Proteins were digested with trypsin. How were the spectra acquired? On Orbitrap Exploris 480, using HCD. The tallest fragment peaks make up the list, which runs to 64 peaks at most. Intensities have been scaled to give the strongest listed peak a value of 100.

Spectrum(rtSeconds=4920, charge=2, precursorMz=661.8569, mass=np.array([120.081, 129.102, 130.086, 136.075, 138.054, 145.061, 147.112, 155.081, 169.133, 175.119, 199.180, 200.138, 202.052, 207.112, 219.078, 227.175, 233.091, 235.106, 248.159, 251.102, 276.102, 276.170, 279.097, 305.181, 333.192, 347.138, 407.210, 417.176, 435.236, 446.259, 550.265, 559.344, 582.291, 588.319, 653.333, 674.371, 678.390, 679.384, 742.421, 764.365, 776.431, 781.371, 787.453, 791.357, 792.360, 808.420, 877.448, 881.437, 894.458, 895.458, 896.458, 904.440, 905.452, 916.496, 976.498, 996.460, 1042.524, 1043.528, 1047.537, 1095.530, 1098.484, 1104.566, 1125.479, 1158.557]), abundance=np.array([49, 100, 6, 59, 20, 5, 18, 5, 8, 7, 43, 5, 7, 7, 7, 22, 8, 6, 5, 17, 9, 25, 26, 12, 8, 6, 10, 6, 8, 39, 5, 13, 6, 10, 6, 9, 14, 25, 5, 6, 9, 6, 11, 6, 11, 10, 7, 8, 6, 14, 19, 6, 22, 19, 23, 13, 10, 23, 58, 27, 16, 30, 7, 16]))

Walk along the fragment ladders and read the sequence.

The precursor, m/z 661.8569 with charge state 2+, has neutral mass 1321.699 Da.

y ladder as read from the C-terminus, with water plus a proton (19.018) as the base:
y1 147.112: +128.094 = K
y2 248.159: +101.047 = T
y4 446.259: +198.100 = a mass that would fit P + T
y5 559.344: +113.085 = L/I
y6 674.371: +115.027 = D
y7 787.453: +113.082 = L/I
y8 916.496: +129.043 = E
y9 1047.537: +131.041 = M
From the final y ion to the whole peptide (MH+): 275.17 = a mass that would fit F + K

The b series is read from the N-terminus and starts from a proton (1.007):
b2 276.170: +275.163 = a mass that would fit F + K
b3 407.210: +131.040 = M
b? 764.365: +357.155 = residues not identified by this step
b? 877.448: +113.083 = L/I

That gives [275.163 Da]MELDL[198.100 Da]TK; these steps do not settle the rest. L = Leu or Ile.

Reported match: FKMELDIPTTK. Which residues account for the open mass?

Gap 275.163 -> FK (275.163)
Gap 198.100 -> PT (198.100)
The whole peptide comes to 1321.695 Da, against 1321.699 measured.

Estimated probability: 99%
Interpreted peaks: 120.081 [immonium F], 129.102 [y1-H2O], 130.086 [y1-NH3], 147.112 [y1], 248.159 [y2], 276.170 [b2], 407.210 [b3], 446.259 [y4], 559.344 [y5], 588.319 [y10++], 653.333 [p-NH3++], 674.371 [y6], 764.365 [b6], 787.453 [y7], 877.448 [b7], 916.496 [y8], 1047.537 [y9]